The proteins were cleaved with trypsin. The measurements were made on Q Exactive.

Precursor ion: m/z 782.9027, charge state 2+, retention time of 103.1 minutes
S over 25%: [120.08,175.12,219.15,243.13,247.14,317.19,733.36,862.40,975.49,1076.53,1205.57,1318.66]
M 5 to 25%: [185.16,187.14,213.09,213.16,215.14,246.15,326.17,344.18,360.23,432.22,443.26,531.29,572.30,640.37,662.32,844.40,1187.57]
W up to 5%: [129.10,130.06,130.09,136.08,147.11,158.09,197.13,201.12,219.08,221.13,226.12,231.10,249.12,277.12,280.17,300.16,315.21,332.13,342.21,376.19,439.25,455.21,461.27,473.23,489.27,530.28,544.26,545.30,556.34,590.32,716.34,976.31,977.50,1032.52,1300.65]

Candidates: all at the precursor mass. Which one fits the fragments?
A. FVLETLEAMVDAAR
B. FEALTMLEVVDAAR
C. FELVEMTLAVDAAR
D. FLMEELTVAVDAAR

Answer: A

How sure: 99%
Labelled peaks: 120.08 = imm. F, 158.09 = y1-17, 175.12 = y1, 185.16 = internal VL-28, 187.14 = internal TL-28, 197.13 = internal TL-18, 213.09 = internal ET-18, 213.16 = internal VL, 215.14 = internal TL, 219.15 = a2, 231.10 = internal ET, 243.13 = internal LE, 246.15 = y2, 247.14 = b2, 317.19 = y3, 326.17 = internal LET-18, 332.13 = internal EAM, 344.18 = internal LET, 360.23 = b3, 432.22 = y4, 461.27 = a4, 489.27 = b4, 531.29 = y5, 572.30 = b5-18, 590.32 = b5, 662.32 = y6, 716.34 = y7-17, 733.36 = y7, 844.40 = y8-18, 862.40 = y8, 975.49 = y9, 1076.53 = y10, 1187.57 = y11-18, 1205.57 = y11, 1300.65 = y12-18, 1318.66 = y12